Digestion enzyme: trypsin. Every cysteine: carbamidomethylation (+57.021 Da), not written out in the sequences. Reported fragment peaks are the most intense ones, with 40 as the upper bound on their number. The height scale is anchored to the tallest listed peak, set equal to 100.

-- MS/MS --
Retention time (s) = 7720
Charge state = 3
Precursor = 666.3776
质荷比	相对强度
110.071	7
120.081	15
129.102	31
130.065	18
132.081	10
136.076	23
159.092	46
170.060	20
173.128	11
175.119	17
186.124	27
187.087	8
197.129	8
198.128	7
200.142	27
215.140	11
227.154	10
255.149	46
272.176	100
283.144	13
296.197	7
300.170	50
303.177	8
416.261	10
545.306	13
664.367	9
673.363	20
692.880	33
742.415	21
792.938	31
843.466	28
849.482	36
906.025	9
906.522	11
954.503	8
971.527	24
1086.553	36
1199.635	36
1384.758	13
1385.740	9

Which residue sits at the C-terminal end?
Arginine (R)

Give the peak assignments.
159.092: imm W, 175.119: y1, 186.124: internal GK, 197.129: internal IT-H2O, 215.140: internal IT, 272.176: a2, 300.170: b2, 303.177: y2, 416.261: y3, 545.306: y4, 664.367: y11++, 673.363: y5, 692.880: y12++, 742.415: y13++, 792.938: y14++, 843.466: y7, 849.482: y15++, 906.025: y16++, 906.522: y16++ 13C, 954.503: y8-NH3, 971.527: y8, 1086.553: y9, 1199.635: y10, 1384.758: y12

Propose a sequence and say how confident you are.
WLITVGKLDQGLQELQR (confidence 99%)